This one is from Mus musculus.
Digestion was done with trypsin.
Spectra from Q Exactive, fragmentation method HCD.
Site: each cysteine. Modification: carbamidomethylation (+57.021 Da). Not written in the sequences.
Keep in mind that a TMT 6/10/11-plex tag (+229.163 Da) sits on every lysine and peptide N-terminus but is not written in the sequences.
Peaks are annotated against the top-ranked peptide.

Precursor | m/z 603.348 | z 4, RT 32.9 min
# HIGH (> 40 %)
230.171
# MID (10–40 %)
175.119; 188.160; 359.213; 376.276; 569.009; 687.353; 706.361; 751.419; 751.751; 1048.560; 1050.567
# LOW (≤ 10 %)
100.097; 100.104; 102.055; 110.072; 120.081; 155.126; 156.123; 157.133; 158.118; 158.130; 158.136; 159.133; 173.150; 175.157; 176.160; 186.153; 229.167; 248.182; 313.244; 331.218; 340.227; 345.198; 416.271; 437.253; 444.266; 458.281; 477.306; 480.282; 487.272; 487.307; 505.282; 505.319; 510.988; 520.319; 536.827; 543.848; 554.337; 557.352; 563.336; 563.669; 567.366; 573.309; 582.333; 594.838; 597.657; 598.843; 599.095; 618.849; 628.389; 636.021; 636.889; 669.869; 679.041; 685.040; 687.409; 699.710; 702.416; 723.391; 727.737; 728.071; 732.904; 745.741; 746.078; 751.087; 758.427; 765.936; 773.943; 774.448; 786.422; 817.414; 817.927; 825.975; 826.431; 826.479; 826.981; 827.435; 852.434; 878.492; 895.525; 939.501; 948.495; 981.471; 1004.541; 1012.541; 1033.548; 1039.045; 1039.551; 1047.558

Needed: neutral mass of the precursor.
2409.363 Da [(m/z − 1.00728) × 4].

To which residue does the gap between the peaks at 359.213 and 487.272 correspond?
The spacing comes out at 128.059. That corresponds to glutamine (Q), residue mass 128.059.

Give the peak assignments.
376.276 -> y1 | 505.319 -> y2 | 723.391 -> y3 | 852.434 -> y4 | 981.471 -> y5 | 669.869 -> y6++ | 359.213 -> b1 | 487.272 -> b2 | 480.282 -> b4++ | 536.827 -> b5++ | 477.306 -> b6+++ | 520.319 -> b7+++ | 563.336 -> b8+++ | 636.021 -> b9+++ | 679.041 -> b10+++ | 487.307 -> y2-H2O | 706.361 -> y3-NH3 | 331.218 -> a1 | 598.843 -> parent-H2O++++ | 599.095 -> parent-NH3++++ | 102.055 -> imm(E) | 230.171 -> whole tag | 563.669 -> b8+++ iso1

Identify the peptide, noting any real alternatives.
EQDKLKEEW[+31.9898]EK
Chance of being right: 90%

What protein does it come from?
LIM and calponin homology domains-containing protein 1 (Limch1, Q3UH68), residues 795 to 805.

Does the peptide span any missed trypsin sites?
2 skipped, after K4 and K6.

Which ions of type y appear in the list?
y1, y2, y3, y4, y5 and y6.